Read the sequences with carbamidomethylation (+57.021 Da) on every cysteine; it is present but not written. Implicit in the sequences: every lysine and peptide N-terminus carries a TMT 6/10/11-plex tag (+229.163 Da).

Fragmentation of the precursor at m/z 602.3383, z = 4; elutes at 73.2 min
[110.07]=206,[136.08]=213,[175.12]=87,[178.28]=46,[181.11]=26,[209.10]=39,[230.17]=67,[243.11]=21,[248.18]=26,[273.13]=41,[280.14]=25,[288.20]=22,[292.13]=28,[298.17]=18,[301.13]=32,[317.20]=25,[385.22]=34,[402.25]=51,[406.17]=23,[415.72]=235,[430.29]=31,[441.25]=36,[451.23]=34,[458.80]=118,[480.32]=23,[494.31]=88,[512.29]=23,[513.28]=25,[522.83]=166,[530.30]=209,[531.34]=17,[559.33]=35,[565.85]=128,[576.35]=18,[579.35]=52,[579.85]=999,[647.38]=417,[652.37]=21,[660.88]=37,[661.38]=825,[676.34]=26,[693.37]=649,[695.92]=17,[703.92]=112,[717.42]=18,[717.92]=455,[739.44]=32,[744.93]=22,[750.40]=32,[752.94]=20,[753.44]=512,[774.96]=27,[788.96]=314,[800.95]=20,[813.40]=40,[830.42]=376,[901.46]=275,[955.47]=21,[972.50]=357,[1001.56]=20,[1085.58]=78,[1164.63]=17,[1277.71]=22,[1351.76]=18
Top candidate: SIEKAGNYLAAHYQNLR
ID confidence: confident, 99%
Alternatives: -
Chemical formula: C102[13C]8H174N28[15N]2O30
Precursor mass error: +0.8 ppm
Intensity explained: 86%
Backbone bonds with an ion: 16 of 16
Neutral mass: 2405.324 Da
Termini: one end was not made by the enzyme
Fragment assignments:
[110.07]=206 imm H,[136.08]=213 imm Y,[175.12]=87 y1,[178.28]=46 ?,[181.11]=26 int(AH-CO),[209.10]=39 int(AH),[230.17]=67 intact tag,[243.11]=21 int(QN),[248.18]=26 ?,[273.13]=41 int(HY-CO),[280.14]=25 int(AAH),[288.20]=22 y2,[292.13]=28 int(YQ),[298.17]=18 ?,[301.13]=32 int(HY),[317.20]=25 b1,[385.22]=34 y3-NH3,[402.25]=51 y3,[406.17]=23 int(YQN),[415.72]=235 y6 2+,[430.29]=31 b2,[441.25]=36 ?,[451.23]=34 y7 2+,[458.80]=118 b4 2+,[480.32]=23 ?,[494.31]=88 b5 2+,[512.29]=23 y4-H2O,[513.28]=25 y4-NH3,[522.83]=166 b6 2+,[530.30]=209 y4,[531.34]=17 a3,[559.33]=35 b3,[565.85]=128 ?,[576.35]=18 ?,[579.35]=52 ?,[579.85]=999 b7 2+,[647.38]=417 ?,[652.37]=21 b8-H2O 2+,[660.88]=37 ?,[661.38]=825 b8 2+,[676.34]=26 y5-NH3,[693.37]=649 y5,[695.92]=17 ?,[703.92]=112 ?,[717.42]=18 ?,[717.92]=455 b9 2+,[739.44]=32 ?,[744.93]=22 b10-NH3 2+,[750.40]=32 ?,[752.94]=20 ?,[753.44]=512 b10 2+,[774.96]=27 ?,[788.96]=314 b11 2+,[800.95]=20 ?,[813.40]=40 y6-NH3,[830.42]=376 y6,[901.46]=275 y7,[955.47]=21 y8-NH3,[972.50]=357 y8,[1001.56]=20 ?,[1085.58]=78 y9,[1164.63]=17 ?,[1277.71]=22 ?,[1351.76]=18 ?

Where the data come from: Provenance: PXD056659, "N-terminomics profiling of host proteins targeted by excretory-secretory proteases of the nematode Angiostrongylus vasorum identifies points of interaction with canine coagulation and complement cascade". The study's record names Canis lupus familiaris and Angiostrongylus vasorum. Conditions of this sample: material: serum; health: healthy; tmt channels: Angiostrongylus vasorum ESP-treated and PBS control, 5 dogs each; extract: post-polymer N-terminal peptides (TAILS). Protease for the digest: trypsin. Instrument: Orbitrap Fusion Lumos, HCD.